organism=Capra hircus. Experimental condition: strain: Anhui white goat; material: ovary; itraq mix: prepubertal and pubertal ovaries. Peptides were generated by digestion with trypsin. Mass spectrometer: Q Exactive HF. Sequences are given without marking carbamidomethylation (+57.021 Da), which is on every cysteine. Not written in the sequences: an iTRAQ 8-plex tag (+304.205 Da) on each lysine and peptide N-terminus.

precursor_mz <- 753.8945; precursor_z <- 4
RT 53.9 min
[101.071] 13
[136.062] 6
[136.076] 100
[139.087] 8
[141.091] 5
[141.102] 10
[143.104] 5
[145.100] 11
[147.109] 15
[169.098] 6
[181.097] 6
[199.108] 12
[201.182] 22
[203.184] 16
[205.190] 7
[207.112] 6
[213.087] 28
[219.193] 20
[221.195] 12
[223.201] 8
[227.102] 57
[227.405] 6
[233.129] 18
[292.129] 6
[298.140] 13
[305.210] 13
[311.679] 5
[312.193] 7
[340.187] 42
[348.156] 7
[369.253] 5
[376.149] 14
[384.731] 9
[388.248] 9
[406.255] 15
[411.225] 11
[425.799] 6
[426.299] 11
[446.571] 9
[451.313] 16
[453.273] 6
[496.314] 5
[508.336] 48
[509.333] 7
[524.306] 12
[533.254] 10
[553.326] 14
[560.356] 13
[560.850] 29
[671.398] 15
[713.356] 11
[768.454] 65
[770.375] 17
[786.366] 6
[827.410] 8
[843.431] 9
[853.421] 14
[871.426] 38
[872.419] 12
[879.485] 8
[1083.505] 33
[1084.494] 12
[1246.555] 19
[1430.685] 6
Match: TFCGTPDYIAPEIIAYQPYGK [confident]
PTMs: only the fixed ones
Molecular formula: C126[13C]14H210N30[15N]2O39S
Calculated mass: 3011.5564 Da
Mass error: -2.5 ppm
Share of listed intensity explained: 67%
Backbone bonds with an ion: 12 of 20
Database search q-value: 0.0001
Observed mass: 3011.549 Da
Order taken from the database: P6-D7, I9-A10, P11-Q17
Fragment matches:
  101.07 imm Q
  136.08 imm Y
  141.10 int. AP-CO
  169.10 int. AP
  181.10 int. TP-H2O
  199.11 int. TP
  213.09 int. PD
  227.10 int. PE
  292.13 int. YQ
  298.14 int. APE
  305.21 whole tag
  340.19 int. PEI
  376.15 int. PDY
  384.73 y4(2+)
  406.26 b1
  411.23 int. IAPE
  451.31 y1
  508.34 y2
  524.31 int. PEIIA
  553.33 b2
  671.40 y3
  713.36 b3
  768.45 y4
  770.38 b4
  843.43 a5
  853.42 b5-H2O
  871.43 b5
  879.49 y5-NH3
  1083.51 b7
  1246.56 b8
  1430.69 b10